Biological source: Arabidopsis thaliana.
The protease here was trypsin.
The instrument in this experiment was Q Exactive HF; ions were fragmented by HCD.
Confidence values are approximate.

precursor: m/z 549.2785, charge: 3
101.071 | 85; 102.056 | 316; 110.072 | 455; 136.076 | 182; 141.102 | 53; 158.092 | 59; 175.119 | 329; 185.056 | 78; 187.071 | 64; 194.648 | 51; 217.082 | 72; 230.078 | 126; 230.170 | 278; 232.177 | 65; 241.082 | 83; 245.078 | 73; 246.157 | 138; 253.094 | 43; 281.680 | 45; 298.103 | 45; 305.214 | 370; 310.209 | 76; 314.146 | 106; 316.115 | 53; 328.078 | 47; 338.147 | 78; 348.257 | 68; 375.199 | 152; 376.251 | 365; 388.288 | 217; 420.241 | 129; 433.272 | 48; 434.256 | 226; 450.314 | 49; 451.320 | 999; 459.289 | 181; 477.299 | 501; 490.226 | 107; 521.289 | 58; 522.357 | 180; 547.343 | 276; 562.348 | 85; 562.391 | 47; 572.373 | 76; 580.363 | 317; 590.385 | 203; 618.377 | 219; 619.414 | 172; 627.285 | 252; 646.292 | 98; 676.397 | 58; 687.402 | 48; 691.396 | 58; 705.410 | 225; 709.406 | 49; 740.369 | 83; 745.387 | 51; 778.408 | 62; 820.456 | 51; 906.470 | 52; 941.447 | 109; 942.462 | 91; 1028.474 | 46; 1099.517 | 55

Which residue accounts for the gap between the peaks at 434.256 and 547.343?
The step is 113.087; leucine or isoleucine (L/I) has residue mass 113.084 and matches it.

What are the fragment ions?
175.119 -> y1, 246.157 -> y2, 375.199 -> y3, 490.226 -> y4, 627.285 -> y5, 314.146 -> y5++, 740.369 -> y6, 434.256 -> b1, 547.343 -> b2, 618.377 -> b3, 778.408 -> b4, 906.470 -> b5, 158.092 -> y1-NH3, 590.385 -> a3, 298.103 -> DEA-H2O internal, 316.115 -> DEA internal, 101.071 -> Q immonium, 102.056 -> E immonium, 110.072 -> H immonium, 305.214 -> cleaved tag

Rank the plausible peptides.
1) (tmtpro)-ELAC(cam)QIHDEAR (confidence 0.90)

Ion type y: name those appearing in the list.
y1, y2, y3, y4, y5 and y6.

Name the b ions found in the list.
b1, b2, b3, b4 and b5.

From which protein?
DEAD-box ATP-dependent RNA helicase 52 (RH52, Q9M2F9), residues 235 to 245.

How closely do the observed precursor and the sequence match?
Calc. m/z 549.2811, error -4.7 ppm.